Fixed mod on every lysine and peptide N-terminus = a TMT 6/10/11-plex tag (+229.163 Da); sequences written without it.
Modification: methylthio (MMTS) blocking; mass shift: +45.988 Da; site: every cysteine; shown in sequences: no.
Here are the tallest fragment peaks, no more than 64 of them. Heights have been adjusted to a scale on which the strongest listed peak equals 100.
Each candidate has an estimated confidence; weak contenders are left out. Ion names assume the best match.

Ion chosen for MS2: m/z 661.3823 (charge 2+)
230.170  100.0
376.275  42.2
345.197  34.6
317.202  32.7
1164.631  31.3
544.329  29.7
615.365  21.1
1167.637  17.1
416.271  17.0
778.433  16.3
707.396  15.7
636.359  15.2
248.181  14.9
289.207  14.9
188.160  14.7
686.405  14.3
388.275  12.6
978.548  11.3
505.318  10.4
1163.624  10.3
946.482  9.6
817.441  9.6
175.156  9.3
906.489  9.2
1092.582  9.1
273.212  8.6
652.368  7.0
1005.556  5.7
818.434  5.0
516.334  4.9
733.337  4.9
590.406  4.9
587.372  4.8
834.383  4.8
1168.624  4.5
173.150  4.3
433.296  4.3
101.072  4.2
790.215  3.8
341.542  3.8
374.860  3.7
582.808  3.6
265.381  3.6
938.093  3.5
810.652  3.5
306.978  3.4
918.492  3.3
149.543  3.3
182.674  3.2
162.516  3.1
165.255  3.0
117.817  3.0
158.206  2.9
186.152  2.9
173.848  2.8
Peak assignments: y1+ at 376.275 | y2+ at 505.318 | y3+ at 636.359 | y4+ at 707.396 | y5+ at 778.433 | y7+ at 1005.556 | b1+ at 317.202 | b3+ at 544.329 | b4+ at 615.365 | b5+ at 686.405 | b6+ at 817.441 | b7+ at 946.482 | y4-H2O++ at 345.197 | a1+ at 289.207 | a3+ at 516.334 | a4+ at 587.372 | a7+ at 918.492 | tag ion at 230.170
Peptide: SNLAAMEK 0.99
Modifications: only the fixed ones | Bonds covered: 6 of 7 | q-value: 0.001 | From protein: Protein diaphanous homolog 2 (DIAPH2, G1SSE1) | Protein positions: 869-876 | Protein's organism: Oryctolagus cuniculus | Neutral mass: 1320.750 Da | Order not shown by the fragments: N2-L3

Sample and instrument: Sample origin: Oryctolagus cuniculus. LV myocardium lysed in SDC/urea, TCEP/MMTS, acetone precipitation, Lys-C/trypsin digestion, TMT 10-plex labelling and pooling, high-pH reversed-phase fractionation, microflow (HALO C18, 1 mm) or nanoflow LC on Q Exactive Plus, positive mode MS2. Recorded for this sample: strain: New Zealand White; material: left ventricular myocardium; tmt channels: daunorubicin-treated and saline control, 3 animals each. The proteins underwent trypsin digestion. Ions fragmented via HCD.